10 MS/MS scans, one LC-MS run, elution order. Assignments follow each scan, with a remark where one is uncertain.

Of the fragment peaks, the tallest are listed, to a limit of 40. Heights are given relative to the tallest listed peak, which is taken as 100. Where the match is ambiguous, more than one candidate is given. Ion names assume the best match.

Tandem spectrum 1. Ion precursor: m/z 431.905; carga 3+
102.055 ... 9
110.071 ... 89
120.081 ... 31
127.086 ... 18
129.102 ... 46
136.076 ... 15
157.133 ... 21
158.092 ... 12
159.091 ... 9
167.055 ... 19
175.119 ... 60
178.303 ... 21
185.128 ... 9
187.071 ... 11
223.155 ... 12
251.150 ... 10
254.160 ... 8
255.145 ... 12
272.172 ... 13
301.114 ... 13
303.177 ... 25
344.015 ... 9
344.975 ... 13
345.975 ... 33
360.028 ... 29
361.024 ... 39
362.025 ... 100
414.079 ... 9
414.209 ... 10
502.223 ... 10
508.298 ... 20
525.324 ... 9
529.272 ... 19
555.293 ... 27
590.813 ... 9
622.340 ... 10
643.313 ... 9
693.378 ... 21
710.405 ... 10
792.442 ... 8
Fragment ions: 175.119 y1, 555.293 y11(2+), 693.378 y6-NH3, 157.133 a2, 508.298 y4-NH3, 272.172 y2, 301.114 internal GGGE, 255.145 y2-NH3, 158.092 y1-NH3, 710.405 y6, 622.340 y5-NH3, 185.128 b2, 590.813 y12(2+), 525.324 y4, 102.055 immonium E, 254.160 y2-H2O, 792.442 y7-NH3
Rank 1: LAGGGEVANPRPR
Confidence in the match: 0.99

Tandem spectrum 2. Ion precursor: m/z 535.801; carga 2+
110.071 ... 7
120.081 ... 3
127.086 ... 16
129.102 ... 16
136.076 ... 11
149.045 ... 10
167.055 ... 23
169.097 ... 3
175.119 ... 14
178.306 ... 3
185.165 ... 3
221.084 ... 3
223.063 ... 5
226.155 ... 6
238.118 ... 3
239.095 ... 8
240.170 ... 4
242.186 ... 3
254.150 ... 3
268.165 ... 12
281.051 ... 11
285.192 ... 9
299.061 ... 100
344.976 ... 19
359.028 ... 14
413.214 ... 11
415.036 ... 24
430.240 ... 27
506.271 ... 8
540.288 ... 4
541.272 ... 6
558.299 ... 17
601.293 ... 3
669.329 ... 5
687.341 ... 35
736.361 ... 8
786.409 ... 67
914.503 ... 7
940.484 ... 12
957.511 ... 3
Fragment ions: 786.409 y7, 687.341 y6, 430.240 y4, 558.299 y5, 175.119 y1, 940.484 y8-NH3, 268.165 b2-NH3, 413.214 y4-NH3, 285.192 b2, 541.272 y5-NH3, 669.329 y6-H2O, 540.288 y5-H2O, 957.511 y8, 169.097 internal PA
Rank 1: IK(+43.01)VEQPASR
Confidence in the match: 0.85
Runners-up: (+43.01)-IKVEQPASR, probability 0.05

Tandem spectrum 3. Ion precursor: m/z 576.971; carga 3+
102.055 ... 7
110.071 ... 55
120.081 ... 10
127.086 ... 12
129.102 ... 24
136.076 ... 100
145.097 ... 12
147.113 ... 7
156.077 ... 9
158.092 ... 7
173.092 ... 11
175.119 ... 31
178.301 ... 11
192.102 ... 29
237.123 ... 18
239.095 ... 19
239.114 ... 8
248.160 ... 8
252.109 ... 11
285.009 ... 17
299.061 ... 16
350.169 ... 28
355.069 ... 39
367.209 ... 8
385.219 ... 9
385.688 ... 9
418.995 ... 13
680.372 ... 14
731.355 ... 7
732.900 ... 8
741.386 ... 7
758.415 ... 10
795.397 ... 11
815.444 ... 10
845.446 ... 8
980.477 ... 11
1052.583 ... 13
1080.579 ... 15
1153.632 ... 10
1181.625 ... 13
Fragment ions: 136.076 immonium Y, 110.071 immonium H, 129.102 y1-H2O, 237.123 a2, 795.397 y7-NH3, 385.219 y3, 367.209 y3-H2O, 732.900 y13(2+), 248.160 y2, 147.113 y1, 102.055 immonium E, 741.386 y6
Rank 1: YTATRPNLAINEHTK
Confidence in the match: 0.90

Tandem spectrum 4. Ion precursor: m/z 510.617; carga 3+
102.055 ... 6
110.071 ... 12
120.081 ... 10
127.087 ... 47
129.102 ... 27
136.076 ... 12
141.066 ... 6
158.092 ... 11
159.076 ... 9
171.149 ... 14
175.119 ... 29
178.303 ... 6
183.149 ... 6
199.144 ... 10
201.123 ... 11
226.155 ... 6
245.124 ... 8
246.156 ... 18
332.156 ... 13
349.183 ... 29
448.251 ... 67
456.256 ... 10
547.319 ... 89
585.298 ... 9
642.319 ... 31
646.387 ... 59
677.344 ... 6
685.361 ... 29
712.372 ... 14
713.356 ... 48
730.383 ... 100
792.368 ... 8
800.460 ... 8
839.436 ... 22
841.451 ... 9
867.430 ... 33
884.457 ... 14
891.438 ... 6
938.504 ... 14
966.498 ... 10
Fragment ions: 547.319 y5, 448.251 y4, 646.387 y6, 713.356 b7, 127.087 b2-NH3(2+), 867.430 b8-NH3, 642.319 b6, 349.183 y3, 175.119 y1, 685.361 a7, 884.457 b8, 171.149 internal VV-CO, 332.156 y3-NH3, 158.092 y1-NH3, 966.498 b9-NH3, 456.256 b4, 199.144 internal VV, 585.298 b5, 245.124 y2-NH3, 800.460 y7-NH3, 102.055 immonium E
Rank 1: RLGEEGAK(+43.01)VVVSSR
Confidence in the match: 0.90

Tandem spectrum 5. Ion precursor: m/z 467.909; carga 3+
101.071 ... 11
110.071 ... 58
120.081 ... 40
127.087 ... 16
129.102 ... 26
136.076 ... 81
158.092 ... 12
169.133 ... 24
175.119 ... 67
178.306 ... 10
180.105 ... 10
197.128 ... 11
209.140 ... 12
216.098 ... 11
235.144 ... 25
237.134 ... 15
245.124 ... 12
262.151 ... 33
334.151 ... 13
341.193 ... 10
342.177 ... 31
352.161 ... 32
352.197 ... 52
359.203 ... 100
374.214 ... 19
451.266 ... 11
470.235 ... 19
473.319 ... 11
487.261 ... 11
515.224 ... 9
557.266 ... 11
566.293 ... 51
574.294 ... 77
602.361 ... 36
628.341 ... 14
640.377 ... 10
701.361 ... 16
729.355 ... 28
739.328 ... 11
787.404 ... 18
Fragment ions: 359.203 y3, 136.076 immonium Y, 574.294 y5, 175.119 y1, 110.071 immonium H, 352.197 b3, 566.293 b5, 262.151 y2, 352.161 internal HVD, 342.177 y3-NH3, 729.355 b6, 470.235 y4-NH3, 701.361 p(2+), 237.134 internal HV, 209.140 internal HV-CO, 158.092 y1-NH3, 245.124 y2-NH3, 451.266 b4, 487.261 y4, 557.266 y5-NH3, 197.128 b2-H2O, 101.071 immonium Q, 216.098 internal SQ, 180.105 y3(2+), 341.193 y3-H2O, 515.224 internal HVDY
Rank 1: TLHVDYVSQPSR
Confidence in the match: 0.99

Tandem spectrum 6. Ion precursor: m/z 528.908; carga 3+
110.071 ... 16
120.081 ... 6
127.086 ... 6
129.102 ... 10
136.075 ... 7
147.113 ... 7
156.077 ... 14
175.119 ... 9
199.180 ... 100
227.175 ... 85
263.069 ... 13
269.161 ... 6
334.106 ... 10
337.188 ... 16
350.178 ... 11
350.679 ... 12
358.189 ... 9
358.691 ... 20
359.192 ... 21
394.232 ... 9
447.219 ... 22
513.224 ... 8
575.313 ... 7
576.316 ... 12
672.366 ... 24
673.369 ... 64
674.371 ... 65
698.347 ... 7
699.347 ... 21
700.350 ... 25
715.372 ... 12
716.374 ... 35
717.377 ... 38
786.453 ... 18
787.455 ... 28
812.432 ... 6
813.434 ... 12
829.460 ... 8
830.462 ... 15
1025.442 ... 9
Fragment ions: -
Rank 1: unassigned

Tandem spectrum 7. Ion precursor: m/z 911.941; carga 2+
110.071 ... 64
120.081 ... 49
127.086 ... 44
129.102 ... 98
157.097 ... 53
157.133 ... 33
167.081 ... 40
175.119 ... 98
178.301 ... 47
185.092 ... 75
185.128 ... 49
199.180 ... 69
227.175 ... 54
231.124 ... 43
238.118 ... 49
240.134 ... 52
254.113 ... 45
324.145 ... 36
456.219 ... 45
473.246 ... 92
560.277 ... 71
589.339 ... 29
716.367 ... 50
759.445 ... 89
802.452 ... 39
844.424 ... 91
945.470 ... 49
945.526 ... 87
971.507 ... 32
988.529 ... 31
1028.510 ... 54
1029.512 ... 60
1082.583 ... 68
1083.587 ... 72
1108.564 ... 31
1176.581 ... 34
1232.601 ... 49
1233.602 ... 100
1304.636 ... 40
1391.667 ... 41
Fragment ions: 175.119 y1, 473.246 y5, 844.424 y10, 560.277 y6, 1029.512 y12-CH4SO iso1, 1028.510 y12-CH4SO, 716.367 y8, 120.081 immonium F, 945.470 y11, 185.128 b2, 1232.601 y14-CH4SO, 456.219 y5-NH3, 157.133 a2
Rank 1: LASPSAGFM(+15.99)TGAGVSPSGGR
Confidence in the match: 0.90

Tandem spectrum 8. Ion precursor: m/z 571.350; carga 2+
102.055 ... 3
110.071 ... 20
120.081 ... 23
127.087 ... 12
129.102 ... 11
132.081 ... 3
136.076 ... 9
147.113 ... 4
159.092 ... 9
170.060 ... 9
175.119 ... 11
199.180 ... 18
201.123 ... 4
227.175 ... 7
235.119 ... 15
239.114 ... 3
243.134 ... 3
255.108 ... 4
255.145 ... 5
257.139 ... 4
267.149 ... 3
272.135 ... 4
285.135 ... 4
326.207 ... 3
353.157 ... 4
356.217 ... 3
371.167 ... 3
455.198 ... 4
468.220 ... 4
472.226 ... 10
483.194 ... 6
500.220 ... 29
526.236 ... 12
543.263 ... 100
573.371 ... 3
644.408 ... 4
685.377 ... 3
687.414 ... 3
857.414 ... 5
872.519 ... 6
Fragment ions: 199.180 a2, 129.102 y1-H2O, 227.175 b2, 147.113 y1, 356.217 b3, 687.414 y6, 102.055 immonium E
Rank 1: IIEVAGQK(+43.01)IK
Confidence in the match: 0.25
Runners-up: (+43.01)-IIEVAGQKIK, probability 0.10

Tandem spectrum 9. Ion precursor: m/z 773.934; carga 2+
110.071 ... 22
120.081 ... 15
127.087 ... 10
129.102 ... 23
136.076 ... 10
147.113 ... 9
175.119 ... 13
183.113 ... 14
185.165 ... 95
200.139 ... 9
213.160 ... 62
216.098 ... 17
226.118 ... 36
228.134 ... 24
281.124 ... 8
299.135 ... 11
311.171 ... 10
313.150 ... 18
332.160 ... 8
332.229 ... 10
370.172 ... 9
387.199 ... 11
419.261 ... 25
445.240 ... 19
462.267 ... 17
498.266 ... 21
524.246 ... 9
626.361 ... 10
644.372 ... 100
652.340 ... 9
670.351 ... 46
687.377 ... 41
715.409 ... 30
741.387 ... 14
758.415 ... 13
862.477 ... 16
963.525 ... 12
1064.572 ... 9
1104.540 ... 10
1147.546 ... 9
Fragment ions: -
Rank 1: none found

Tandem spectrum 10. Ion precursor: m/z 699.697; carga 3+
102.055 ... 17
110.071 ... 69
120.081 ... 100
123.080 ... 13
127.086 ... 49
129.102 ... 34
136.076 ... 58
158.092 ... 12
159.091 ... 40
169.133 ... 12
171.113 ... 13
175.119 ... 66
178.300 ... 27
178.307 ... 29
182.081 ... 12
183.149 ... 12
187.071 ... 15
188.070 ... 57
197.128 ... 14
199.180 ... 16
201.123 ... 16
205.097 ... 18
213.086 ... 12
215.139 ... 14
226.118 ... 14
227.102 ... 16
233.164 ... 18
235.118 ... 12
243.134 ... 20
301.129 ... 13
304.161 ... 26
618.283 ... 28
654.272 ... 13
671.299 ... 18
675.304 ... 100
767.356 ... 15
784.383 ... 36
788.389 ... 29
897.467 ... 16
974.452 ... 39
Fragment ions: 675.304 y7, 175.119 y1, 974.452 y10, 784.383 b7, 788.389 y8, 618.283 y6, 304.161 y2, 671.299 b6, 102.055 immonium E, 897.467 b8, 767.356 b7-NH3, 654.272 b6-NH3, 301.129 y6-NH3(2+), 158.092 y1-NH3, 213.086 b2
Rank 1: DPETK(+43.01)GIILIGEIGGGAEER
Confidence in the match: 0.80
Runners-up: (+43.01)-DPETKGIILIGEIGGGAEER, probability 0.05

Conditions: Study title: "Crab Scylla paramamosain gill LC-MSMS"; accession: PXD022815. In terms of species, the sample is from Scylla paramamosain. Gill proteins extracted with 8 M urea and sonication, cleaned up, separated by SDS-PAGE in five fractions, in-gel trypsin digestion, fractions pooled; C18 nanoLC with 194 min gradient on Orbitrap Fusion Lumos, DDA HCD; MaxQuant LFQ. Protease used: trypsin. How were the spectra acquired? On Orbitrap Fusion Lumos, using HCD.